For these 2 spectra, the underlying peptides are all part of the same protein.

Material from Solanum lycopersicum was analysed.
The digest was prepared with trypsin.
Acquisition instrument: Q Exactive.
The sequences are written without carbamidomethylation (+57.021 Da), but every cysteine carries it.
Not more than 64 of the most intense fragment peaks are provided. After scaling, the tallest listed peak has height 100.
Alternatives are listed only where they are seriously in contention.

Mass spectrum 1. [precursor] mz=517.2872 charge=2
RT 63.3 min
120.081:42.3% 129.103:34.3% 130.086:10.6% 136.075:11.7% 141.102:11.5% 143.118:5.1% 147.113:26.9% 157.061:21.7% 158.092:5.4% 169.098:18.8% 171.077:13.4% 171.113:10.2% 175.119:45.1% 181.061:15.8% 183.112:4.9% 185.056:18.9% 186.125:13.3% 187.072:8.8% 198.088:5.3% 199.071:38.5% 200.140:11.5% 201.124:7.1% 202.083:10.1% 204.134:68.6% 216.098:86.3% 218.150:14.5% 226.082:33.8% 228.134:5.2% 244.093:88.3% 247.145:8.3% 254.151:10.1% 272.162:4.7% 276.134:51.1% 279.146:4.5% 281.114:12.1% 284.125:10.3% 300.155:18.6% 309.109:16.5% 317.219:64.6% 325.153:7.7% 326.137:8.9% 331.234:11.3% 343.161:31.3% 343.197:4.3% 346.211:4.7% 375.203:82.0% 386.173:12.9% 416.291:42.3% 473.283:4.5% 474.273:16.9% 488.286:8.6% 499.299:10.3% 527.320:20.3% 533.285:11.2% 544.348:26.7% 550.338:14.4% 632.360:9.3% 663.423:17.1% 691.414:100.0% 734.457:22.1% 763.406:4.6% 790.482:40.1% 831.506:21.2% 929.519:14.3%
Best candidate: NEVFQVLGK (prob. 99%)
Peak annotations: 691.414 [y6], 244.093 [b2], 216.098 [a2], 375.203 [internal VFQ], 204.134 [y2], 317.219 [y3], 276.134 [internal FQ], 120.081 [imm. F], 416.291 [y4], 790.482 [y7], 129.103 [y1-H2O], 226.082 [b2-H2O], 343.161 [b3], 147.113 [y1], 544.348 [y5], 527.320 [y5-NH3], 474.273 [internal VFQV], 186.125 [y2-H2O], 200.140 [internal QV-CO], 130.086 [y1-NH3], 171.113 [internal LG], 326.137 [b3-NH3], 488.286 [internal FQVL], 247.145 [internal VF], 325.153 [b3-H2O], 228.134 [internal QV], 143.118 [internal LG-CO], 346.211 [y6 2+]

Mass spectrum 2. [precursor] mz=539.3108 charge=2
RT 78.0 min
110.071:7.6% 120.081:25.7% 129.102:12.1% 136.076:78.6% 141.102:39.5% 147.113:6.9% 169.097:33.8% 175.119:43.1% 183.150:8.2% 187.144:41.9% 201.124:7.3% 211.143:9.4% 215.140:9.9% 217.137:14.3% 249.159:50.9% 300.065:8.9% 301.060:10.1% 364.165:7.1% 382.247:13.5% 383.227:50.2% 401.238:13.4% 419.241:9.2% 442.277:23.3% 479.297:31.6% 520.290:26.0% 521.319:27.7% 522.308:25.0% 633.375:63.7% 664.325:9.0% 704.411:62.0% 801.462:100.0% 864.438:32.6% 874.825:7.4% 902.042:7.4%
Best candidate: LYPALTLMR (prob. 99%)
Peak annotations: 801.462 [y7], 136.076 [imm. Y], 633.375 [y5], 704.411 [y6], 249.159 [a2], 383.227 [internal PALT], 175.119 [y1], 187.144 [internal LT-CO], 141.102 [internal PA-CO], 169.097 [internal PA], 520.290 [y4], 401.238 [y7 2+], 215.140 [internal LT], 419.241 [y3]

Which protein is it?
Putative cytochrome P450 (Q9M4X2).

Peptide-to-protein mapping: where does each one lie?
NEVFQVLGK (338-346), LYPALTLMR (370-378).

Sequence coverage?
The protein has 498 residues and they cover 18 of them (4%).